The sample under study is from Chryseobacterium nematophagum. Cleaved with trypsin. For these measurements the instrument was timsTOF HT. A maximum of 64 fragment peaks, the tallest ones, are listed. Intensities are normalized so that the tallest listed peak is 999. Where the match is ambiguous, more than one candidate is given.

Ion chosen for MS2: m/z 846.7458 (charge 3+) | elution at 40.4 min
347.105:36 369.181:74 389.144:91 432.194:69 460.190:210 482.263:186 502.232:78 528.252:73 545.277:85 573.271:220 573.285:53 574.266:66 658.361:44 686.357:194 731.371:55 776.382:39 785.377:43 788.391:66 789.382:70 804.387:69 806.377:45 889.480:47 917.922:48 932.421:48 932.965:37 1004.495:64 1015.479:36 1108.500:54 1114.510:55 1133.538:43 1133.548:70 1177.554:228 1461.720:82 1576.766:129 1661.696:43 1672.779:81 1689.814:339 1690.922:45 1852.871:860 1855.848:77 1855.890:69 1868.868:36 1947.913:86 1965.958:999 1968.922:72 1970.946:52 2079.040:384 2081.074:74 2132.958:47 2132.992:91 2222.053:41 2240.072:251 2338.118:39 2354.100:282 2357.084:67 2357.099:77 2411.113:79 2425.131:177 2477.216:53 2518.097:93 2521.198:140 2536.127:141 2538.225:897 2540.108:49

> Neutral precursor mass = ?
Using (m/z − 1.00728) × 3, the mass is 2537.216 Da.

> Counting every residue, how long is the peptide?
The peptide has 21 residues.

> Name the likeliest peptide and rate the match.
LADC(+57.02)IIYNNTNIEDLKENTER, probability 99%

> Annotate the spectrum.
y6 776.38; y7 889.48; y8 1004.50; y9 1133.54; y12 1461.72; y12 2+ 731.37; y13 2+ 788.39; y14 1689.81; y15 1852.87; y16 1965.96; y17 2079.04; y19 2354.10; y19 2+ 1177.55; y19 3+ 785.38; y20 2425.13; b4 460.19; b5 573.27; b6 686.36; y4-NH3 502.23; y14-NH3 1672.78; y15-H2O 2+ 917.92; y16-H2O 1947.91; y18-NH3 2222.05; a4 432.19; a5 545.28; a6 658.36; precursor 2538.23; int ADC(+57.02) 347.11